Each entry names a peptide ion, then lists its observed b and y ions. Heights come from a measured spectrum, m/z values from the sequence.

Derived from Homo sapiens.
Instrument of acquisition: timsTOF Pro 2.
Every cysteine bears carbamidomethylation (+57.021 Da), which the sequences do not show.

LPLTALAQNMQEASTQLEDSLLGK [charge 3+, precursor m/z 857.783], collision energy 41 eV
430.302 = 73 y4, 496.313 = 65 b5, 552.301 = 70 y10^2, 609.397 = 56 b6, 680.434 = 39 b7, 761.404 = 100 y7,
808.493 = 73 b8, 874.488 = 17 y8, 922.536 = 57 b9, 981.975 = 34 y18^2, 1002.547 = 28 y9, 1053.576 = 24 b10,
1103.594 = 32 y10, 1181.635 = 9 b11, 1261.663 = 22 y12

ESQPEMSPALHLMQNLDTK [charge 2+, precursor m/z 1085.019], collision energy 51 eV
476.271 = 41 y4, 571.236 = 44 b5, 590.314 = 41 y5, 702.276 = 44 b6, 718.373 = 52 y6, 789.308 = 32 b7,
849.413 = 33 y7, 957.398 = 34 b9, 962.498 = 100 y8, 1070.482 = 59 b10, 1099.556 = 47 y9, 1207.541 = 6 b11,
1212.641 = 49 y10

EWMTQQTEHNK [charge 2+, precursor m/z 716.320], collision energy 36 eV
398.215 = 28 y3, 548.217 = 41 b4, 628.305 = 30 y5, 756.363 = 100 y6, 884.422 = 37 y7, 985.470 = 55 y8,
1116.510 = 40 y9

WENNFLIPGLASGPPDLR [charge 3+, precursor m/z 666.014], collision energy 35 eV
288.203 = 81 y2, 430.172 = 36 b3, 500.283 = 55 y4, 540.296 = 66 y11^2, 544.215 = 82 b4, 597.336 = 43 y5,
654.357 = 51 y6, 691.283 = 47 b5, 741.389 = 100 y7, 804.367 = 69 b6, 812.426 = 69 y8, 917.452 = 26 b7,
925.510 = 52 y9, 982.532 = 67 y10, 1071.526 = 24 b9, 1079.584 = 30 y11, 1192.668 = 6 y12

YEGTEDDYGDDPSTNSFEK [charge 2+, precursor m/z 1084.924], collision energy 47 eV
293.113 = 69 b2, 451.182 = 83 b4, 510.256 = 69 y4, 580.225 = 32 b5, 624.299 = 77 y5, 695.252 = 41 b6,
725.346 = 83 y6, 810.279 = 100 b7, 909.431 = 99 y8, 1024.458 = 59 y9, 1145.391 = 91 b10, 1196.507 = 20 y11,
1260.417 = 26 b11, 1359.570 = 29 y12, 1589.624 = 60 y14

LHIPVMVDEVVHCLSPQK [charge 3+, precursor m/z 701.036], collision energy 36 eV
251.150 = 41 b2, 364.234 = 75 b3, 372.224 = 22 y3, 435.219 = 48 y7^2, 459.256 = 25 y4, 560.355 = 18 b5,
572.340 = 37 y5, 598.808 = 29 y10^2, 656.322 = 34 y11^2, 691.396 = 38 b6, 705.856 = 34 y12^2, 732.371 = 31 y6,
765.384 = 29 b13^2, 771.376 = 53 y13^2, 790.464 = 26 b7, 820.910 = 36 y14^2, 865.442 = 25 b15^2, 869.430 = 50 y7,
869.437 = 100 y15^2, 925.979 = 30 y16^2, 968.498 = 40 y8, 1034.534 = 8 b9, 1067.567 = 21 y9, 1196.609 = 21 y10,
1232.671 = 21 b11, 1311.636 = 28 y11

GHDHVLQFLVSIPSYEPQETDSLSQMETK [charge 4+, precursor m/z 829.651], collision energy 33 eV
248.160 = 59 y2, 447.173 = 47 b4, 467.730 = 90 b8^2, 508.244 = 90 y4, 524.272 = 46 b9^2, 570.266 = 83 y10^2,
573.806 = 49 b10^2, 617.322 = 100 b11^2, 636.302 = 27 y5, 659.326 = 45 b6, 723.334 = 81 y6, 747.343 = 56 y13^2,
765.907 = 52 b14^2, 787.385 = 85 b7, 911.960 = 74 b16^2, 923.450 = 23 y8, 934.453 = 34 b8, 985.438 = 55 y17^2,
1038.477 = 28 y9, 1041.980 = 66 y18^2, 1047.537 = 24 b9, 1139.525 = 21 y10, 1146.605 = 40 b10, 1396.626 = 27 y12,
1493.679 = 40 y13

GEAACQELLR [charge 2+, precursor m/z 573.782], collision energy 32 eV
258.108 = 36 b3, 288.203 = 15 y2, 329.146 = 19 b4, 401.287 = 29 y3, 489.176 = 30 b5, 530.330 = 53 y4,
658.388 = 57 y5, 818.419 = 100 y6, 859.361 = 10 b8, 889.456 = 83 y7, 960.493 = 45 y8, 972.445 = 12 b9

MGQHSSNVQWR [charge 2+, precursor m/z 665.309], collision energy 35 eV
361.198 = 86 y2, 454.187 = 72 b4, 489.257 = 77 y3, 541.219 = 96 b5, 588.325 = 95 y4, 789.400 = 37 y6,
876.432 = 100 y7, 969.421 = 45 b9, 1013.491 = 45 y8

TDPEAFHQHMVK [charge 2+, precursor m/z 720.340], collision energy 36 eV
377.222 = 50 y3, 443.177 = 70 b4, 514.214 = 67 b5, 514.281 = 61 y4, 642.339 = 56 y5, 661.283 = 73 b6,
779.398 = 59 y6, 926.400 = 43 b8, 926.466 = 25 y7, 997.504 = 100 y8, 1126.546 = 56 y9, 1293.568 = 70 b11

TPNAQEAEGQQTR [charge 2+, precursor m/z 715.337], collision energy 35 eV
199.108 = 62 b2, 313.151 = 77 b3, 404.225 = 100 y3, 512.246 = 82 b5, 589.305 = 39 y5, 641.289 = 62 b6,
712.326 = 79 b7, 718.348 = 80 y6, 789.385 = 90 y7, 841.369 = 35 b8, 918.428 = 56 y8, 1046.486 = 44 y9,
1117.523 = 87 y10, 1231.566 = 81 y11